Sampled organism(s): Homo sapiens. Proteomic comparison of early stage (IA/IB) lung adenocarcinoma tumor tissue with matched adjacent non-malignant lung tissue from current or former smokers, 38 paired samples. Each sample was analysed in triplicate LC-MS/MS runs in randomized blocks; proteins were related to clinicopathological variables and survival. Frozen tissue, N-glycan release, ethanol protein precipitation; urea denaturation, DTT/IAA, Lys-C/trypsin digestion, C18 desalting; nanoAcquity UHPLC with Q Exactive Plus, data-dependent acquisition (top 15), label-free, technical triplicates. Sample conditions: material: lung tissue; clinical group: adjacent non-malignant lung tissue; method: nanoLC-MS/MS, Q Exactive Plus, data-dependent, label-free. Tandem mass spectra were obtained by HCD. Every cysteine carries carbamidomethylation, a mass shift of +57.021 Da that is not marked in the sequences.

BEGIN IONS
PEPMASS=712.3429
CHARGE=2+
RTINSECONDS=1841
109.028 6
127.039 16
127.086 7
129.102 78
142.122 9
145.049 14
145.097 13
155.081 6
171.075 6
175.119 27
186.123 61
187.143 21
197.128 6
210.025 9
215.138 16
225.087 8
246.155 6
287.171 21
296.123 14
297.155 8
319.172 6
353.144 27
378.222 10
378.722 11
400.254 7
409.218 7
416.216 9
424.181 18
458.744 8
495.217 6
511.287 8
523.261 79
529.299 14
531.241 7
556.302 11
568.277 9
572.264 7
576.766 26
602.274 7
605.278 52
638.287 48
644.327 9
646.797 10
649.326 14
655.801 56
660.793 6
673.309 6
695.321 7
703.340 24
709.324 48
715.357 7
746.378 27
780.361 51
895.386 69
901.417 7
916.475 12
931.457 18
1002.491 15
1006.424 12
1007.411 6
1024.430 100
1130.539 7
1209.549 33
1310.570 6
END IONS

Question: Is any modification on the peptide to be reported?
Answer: Yep: deamidation on N9.

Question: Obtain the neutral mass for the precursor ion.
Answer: 1422.671 Da, obtained as 2 × (m/z − 1.00728).

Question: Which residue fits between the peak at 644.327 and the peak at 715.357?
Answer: Subtraction gives 71.030, which matches the residue mass of alanine (A) (71.037).

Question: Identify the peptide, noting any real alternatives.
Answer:
1. ITGKEDAAN(+0.98)NYAR [99%]

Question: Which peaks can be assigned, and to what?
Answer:
175.12: y1
186.12: internal GK
187.14: a2
197.13: b2-H2O
215.14: b2
246.16: y2
287.17: internal TGK
400.25: b4
409.22: y3
416.22: internal TGKE
511.29: b5-H2O
523.26: y4
529.30: b5
576.77: y10++
605.28: y11++
638.29: y5
644.33: b6
646.80: y12-H2O++
655.80: y12++
703.34: parent-H2O++
709.32: y6
715.36: b7
780.36: y7
895.39: y8
901.42: b9
1006.42: y9-H2O
1007.41: y9-NH3
1024.43: y9
1209.55: y11

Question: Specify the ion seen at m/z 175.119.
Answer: The ion at m/z 175.119 is y1, corresponding to the last residue (R), charge 1+.

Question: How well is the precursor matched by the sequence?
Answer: Calculation gives m/z 712.3442, hence an error of -1.9 ppm.

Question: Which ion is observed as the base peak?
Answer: At m/z 1024.430 the ion is y9, which denotes the last 9 residues (EDAANNYAR), charge 1+.